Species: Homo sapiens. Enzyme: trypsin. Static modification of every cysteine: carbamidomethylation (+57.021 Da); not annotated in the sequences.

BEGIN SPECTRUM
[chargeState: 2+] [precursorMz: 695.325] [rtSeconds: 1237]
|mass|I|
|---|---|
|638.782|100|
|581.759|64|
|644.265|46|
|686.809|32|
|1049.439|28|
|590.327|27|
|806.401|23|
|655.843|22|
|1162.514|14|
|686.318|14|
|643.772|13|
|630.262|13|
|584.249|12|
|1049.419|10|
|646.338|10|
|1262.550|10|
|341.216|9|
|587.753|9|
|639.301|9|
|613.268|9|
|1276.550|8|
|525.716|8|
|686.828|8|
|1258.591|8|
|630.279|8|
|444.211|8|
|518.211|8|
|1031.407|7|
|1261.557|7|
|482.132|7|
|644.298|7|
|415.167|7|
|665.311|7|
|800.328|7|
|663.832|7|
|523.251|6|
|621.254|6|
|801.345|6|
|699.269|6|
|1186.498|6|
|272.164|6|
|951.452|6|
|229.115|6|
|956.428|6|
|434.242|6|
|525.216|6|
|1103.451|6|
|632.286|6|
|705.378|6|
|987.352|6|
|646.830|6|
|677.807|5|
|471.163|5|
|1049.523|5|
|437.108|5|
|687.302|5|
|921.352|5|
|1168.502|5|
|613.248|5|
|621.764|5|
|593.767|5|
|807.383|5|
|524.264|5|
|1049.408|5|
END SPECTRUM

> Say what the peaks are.
y5 at 590.327, y7 at 806.401, y8 at 1049.439, y8++ at 525.216, y9 at 1162.514, y9++ at 581.759, y10 at 1276.550, y10++ at 638.782, b3 at 341.216, b4 at 584.249, b6 at 800.328, b7 at 956.428, b9 at 1186.498, b9++ at 593.767, y8-H2O at 1031.407, y10-NH3++ at 630.262, b9-H2O at 1168.502, b10-H2O++ at 613.268, precursor-H3PO4++ at 646.338, precursor-H2O++ at 686.318, precursor-NH3++ at 686.809, int. NLY[+79.9663] at 471.163

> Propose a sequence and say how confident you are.
INLY[+79.9663]TDRETGK
Conf.: 99%

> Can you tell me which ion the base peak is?
The ion observed at m/z 638.782 is y10++. It represents the last 10 residues (NLYTDRETGK), charge 2+.

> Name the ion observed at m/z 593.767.
The signal at m/z 593.767 corresponds to b9++, namely the first 9 residues (INLYTDRET), charge 2+.